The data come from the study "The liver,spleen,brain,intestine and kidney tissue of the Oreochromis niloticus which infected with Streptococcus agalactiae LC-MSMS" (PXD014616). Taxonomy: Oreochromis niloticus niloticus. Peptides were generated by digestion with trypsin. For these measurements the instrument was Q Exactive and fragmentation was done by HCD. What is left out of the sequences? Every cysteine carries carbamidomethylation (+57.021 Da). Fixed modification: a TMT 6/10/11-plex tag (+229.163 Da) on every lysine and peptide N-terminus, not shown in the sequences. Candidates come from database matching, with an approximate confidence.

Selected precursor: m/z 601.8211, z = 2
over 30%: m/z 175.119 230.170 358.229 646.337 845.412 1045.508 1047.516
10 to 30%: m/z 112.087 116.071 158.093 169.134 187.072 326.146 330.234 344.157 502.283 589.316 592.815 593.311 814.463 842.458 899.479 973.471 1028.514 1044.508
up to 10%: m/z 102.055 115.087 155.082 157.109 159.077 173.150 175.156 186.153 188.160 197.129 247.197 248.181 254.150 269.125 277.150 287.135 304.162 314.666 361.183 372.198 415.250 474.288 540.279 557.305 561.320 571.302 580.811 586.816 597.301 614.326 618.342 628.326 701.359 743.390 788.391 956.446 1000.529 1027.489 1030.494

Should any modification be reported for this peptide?
No modification to report.

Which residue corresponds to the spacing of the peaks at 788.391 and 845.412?
Gap of 57.021 observed, consistent with residue mass 57.021 for glycine (G).

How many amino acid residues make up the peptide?
It has 10 residues.

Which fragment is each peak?
- y1, 175.119
- y2, 304.162
- y3, 361.183
- y5, 557.305
- y6, 614.326
- y7, 701.359
- y8, 788.391
- y9, 845.412
- b1, 358.229
- b2, 415.250
- b3, 502.283
- b4, 589.316
- b5, 646.337
- b6, 743.390
- b7, 842.458
- b8, 899.479
- b9, 1028.514
- y1-H2O, 157.109
- y1-NH3, 158.093
- y2-NH3, 287.135
- y3-NH3, 344.157
- y5-NH3, 540.279
- y6-NH3, 597.301
- b4-H2O, 571.302
- b5-H2O, 628.326
- a1, 330.234
- a3, 474.288
- a4, 561.320
- a5, 618.342
- a7, 814.463
- a9, 1000.529
- precursor-H2O^2, 592.815
- precursor-NH3^2, 593.311
- int GP, 155.082
- int GE-CO, 159.077
- int PV-CO, 169.134
- int GE, 187.072
- int PV, 197.129
- int GPV, 254.150
- imm. E, 102.055
- imm. R-NH3, 112.087
- whole tag, 230.170

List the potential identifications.
QGSSGPVGER, 0.99

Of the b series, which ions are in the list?
b1, b2, b3, b4, b5, b6, b7, b8 and b9.

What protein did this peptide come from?
Collagen type I alpha 3 (COL1A3, G9M6I7), residues 965 to 974; it is shared, with other genes numbering 1.